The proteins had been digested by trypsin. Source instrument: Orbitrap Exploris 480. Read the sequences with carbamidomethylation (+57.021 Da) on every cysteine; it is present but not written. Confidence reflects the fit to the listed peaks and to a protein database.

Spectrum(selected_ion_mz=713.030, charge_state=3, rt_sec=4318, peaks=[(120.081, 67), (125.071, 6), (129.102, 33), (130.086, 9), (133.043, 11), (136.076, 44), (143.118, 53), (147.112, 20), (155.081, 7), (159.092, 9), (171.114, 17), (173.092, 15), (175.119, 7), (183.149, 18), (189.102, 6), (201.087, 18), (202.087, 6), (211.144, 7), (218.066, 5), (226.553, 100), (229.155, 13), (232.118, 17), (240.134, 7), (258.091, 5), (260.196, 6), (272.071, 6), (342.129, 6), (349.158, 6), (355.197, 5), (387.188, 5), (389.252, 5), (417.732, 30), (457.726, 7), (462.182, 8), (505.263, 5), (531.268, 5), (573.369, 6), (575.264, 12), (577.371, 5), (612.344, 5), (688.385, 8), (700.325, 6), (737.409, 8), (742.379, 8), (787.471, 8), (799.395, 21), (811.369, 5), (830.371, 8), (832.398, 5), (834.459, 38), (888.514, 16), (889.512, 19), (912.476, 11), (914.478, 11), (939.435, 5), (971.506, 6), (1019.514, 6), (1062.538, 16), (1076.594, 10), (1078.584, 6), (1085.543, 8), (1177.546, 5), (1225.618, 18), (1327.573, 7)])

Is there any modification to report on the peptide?
Negative.

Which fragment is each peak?
147.112 -> y1, 260.196 -> y2, 577.371 -> y5, 737.409 -> y6, 834.459 -> y7, 417.732 -> y7^2, 1062.538 -> y10, 1225.618 -> y11, 171.114 -> b2, 700.325 -> b7, 799.395 -> b8, 912.476 -> b9, 939.435 -> b18^2, 129.102 -> y1-H2O, 130.086 -> y1-NH3, 143.118 -> a2, 258.091 -> int. PC, 462.182 -> int. PCGF, 575.264 -> int. PCGFL, 120.081 -> immonium F, 133.043 -> immonium C(cam), 136.076 -> immonium Y

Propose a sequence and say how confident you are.
GINDGDKVIYGGNPCGFLIK - confident